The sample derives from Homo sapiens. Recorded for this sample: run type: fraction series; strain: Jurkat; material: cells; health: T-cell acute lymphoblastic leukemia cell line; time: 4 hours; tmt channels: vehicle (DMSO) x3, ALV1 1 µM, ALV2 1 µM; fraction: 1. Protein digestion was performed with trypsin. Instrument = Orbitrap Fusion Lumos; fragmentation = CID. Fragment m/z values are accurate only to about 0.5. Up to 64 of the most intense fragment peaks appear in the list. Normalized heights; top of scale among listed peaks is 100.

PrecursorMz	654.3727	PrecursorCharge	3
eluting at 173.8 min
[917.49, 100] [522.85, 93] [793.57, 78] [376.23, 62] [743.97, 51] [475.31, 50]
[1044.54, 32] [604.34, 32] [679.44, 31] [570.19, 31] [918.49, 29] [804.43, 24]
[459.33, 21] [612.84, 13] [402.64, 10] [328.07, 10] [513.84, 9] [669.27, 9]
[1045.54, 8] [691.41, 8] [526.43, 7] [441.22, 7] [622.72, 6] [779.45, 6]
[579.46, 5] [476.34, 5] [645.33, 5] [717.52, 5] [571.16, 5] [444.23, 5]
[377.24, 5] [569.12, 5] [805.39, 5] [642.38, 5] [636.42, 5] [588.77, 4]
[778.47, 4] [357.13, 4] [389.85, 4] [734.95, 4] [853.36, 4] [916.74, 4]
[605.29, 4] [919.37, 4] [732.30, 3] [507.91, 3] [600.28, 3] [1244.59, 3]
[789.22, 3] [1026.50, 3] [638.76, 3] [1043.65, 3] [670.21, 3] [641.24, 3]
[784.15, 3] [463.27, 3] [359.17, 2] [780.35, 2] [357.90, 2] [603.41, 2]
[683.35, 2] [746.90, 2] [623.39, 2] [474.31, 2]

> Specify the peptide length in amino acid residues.
13 amino acid residues.

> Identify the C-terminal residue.
K (lysine).

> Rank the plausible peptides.
[TMT6plex]-TISC[Carbamidomethyl]LLPDDLEVK[TMT6plex] (99%)

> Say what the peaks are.
* 376.23 = y(1)+
* 377.24 = y(1)+ iso1
* 402.64 = b(5)++
* 444.23 = b(2)+
* 459.33 = b(6)++
* 474.31 = y(6)++
* 475.31 = y(2)+
* 476.34 = y(2)+ iso1
* 507.91 = b(7)++
* 513.84 = y(7)-H2O++
* 522.85 = y(7)++
* 579.46 = y(8)++
* 604.34 = y(3)+
* 605.29 = y(3)+ iso1
* 679.44 = b(10)++
* 691.41 = b(4)+
* 717.52 = y(4)+
* 743.97 = b(11)++
* 793.57 = b(12)++
* 804.43 = b(5)+
* 805.39 = b(5)+ iso1
* 917.49 = b(6)+
* 918.49 = b(6)+ iso1
* 1026.50 = y(7)-H2O+
* 1044.54 = y(7)+
* 1045.54 = y(7)+ iso1
* 1244.59 = b(9)+

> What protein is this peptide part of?
Zinc finger protein 292 (ZNF292, O60281), residues 374 to 386.

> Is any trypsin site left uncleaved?
Missed cleavages: none.